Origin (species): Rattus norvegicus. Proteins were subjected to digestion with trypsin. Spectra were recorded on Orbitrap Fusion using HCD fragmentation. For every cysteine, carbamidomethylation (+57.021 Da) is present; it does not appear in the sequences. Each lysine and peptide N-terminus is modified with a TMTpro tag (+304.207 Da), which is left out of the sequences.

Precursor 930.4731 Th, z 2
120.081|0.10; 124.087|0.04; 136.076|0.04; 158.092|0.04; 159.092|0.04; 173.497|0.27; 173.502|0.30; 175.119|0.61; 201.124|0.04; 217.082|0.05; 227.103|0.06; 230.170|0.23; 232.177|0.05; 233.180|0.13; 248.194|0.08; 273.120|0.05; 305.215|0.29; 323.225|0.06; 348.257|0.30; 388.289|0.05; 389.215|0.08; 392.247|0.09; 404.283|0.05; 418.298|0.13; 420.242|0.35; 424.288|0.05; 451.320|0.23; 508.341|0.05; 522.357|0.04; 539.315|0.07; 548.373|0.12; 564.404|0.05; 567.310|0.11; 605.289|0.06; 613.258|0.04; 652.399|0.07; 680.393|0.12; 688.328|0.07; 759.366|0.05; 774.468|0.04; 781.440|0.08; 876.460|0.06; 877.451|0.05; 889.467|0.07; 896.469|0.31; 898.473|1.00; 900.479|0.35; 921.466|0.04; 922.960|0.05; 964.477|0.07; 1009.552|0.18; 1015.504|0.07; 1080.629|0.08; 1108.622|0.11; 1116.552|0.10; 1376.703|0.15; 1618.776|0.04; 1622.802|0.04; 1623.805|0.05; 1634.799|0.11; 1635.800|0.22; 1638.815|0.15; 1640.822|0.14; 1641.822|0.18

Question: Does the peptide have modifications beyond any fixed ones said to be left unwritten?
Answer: The answer is yes: oxidation on M8.

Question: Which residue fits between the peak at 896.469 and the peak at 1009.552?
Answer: The spacing comes out at 113.083. That corresponds to leucine or isoleucine (L/I), residue mass 113.084.

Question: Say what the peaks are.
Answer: 175.12 [y1 +R], 389.22 [y3 +VD], 605.29 [y5 +SE], 964.48 [y8 +LVM(+15.99)], 420.24 [b1 +D], 567.31 [b2 +F], 680.39 [b3 +L], 781.44 [b4 +T], 896.47 [b5 +D], 1009.55 [b6 +L], 1108.62 [b7 +V], 158.09 [y1-NH3], 273.12 [y2-NH3], 688.33 [y6-CH4SO], 900.48 [y8-CH4SO], 1015.50 [y9-CH4SO], 1116.55 [y10-CH4SO], 1376.70 [y12-CH4SO], 392.25 [a1], 539.32 [a2], 652.40 [a3], 1080.63 [a7], 898.47 [p-CH4SO²⁺], 921.47 [p-H2O²⁺], 120.08 [immonium F], 305.22 [cleaved tag]

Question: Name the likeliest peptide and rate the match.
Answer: DFLTDLVM(+15.99)SEVDR
ID confidence: almost certain

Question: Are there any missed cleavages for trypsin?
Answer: Missed cleavages: none.

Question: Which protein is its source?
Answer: RAS protein activator like 2 (Rasal2, A0A8I6ABU3), residues 494 to 506; number of other genes with the same peptide: 1.

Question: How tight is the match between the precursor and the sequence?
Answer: m/z calculated: 930.4726. Resulting error: +0.5 ppm.